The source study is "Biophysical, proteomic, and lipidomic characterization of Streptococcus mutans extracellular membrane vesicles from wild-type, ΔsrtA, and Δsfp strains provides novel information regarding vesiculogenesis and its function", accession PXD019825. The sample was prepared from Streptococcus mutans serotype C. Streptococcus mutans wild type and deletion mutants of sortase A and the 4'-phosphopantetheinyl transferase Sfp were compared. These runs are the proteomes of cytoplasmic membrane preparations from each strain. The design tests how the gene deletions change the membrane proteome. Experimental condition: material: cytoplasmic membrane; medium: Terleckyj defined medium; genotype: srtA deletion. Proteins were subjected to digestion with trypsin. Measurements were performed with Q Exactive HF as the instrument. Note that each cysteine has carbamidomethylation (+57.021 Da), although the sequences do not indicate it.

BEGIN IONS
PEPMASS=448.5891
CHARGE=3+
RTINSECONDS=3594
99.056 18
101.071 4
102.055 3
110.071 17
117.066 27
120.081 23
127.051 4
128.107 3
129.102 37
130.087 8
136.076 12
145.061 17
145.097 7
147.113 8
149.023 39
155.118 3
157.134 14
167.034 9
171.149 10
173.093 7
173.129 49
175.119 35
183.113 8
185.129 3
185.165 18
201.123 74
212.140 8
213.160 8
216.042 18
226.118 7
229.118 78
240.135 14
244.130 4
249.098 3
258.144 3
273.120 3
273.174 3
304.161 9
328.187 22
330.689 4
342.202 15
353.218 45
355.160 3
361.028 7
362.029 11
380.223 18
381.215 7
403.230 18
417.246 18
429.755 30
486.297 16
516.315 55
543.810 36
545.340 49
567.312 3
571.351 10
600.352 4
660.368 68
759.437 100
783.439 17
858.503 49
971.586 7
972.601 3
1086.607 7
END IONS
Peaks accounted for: 175.119 -> y1 +R, 304.161 -> y2 +E, 417.246 -> y3 +I, 545.340 -> y4 +K, 273.174 -> y4 2+, 660.368 -> y5 +D, 330.689 -> y5 2+, 759.437 -> y6 +V, 380.223 -> y6 2+, 858.503 -> y7 +V, 429.755 -> y7 2+, 971.586 -> y8 +L, 486.297 -> y8 2+, 1086.607 -> y9 +D, 543.810 -> y9 2+, 600.352 -> y10 2+ +I, 145.061 -> b2 +GS, 258.144 -> b3 +I, 127.051 -> b2-H2O, 240.135 -> b3-H2O, 355.160 -> b4-H2O, 567.312 -> b6-H2O, 117.066 -> a2, 173.129 -> int. SI-CO, 183.113 -> int. SI-H2O, 185.165 -> int. LV-CO, 201.123 -> int. SI, 213.160 -> int. LV, 229.118 -> int. ID, 244.130 -> int. DK, 328.187 -> int. DLV, 342.202 -> int. IDL, 102.055 -> imm E
Candidate: GSIDLVVDKIER (0.99)
Elemental formula: C58H102N16O20 | Precursor error: -0.1 ppm | Intensity explained: 65% | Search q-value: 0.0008 | Taxon: Streptococcus mutans | Peptide ends: one end was not made by the enzyme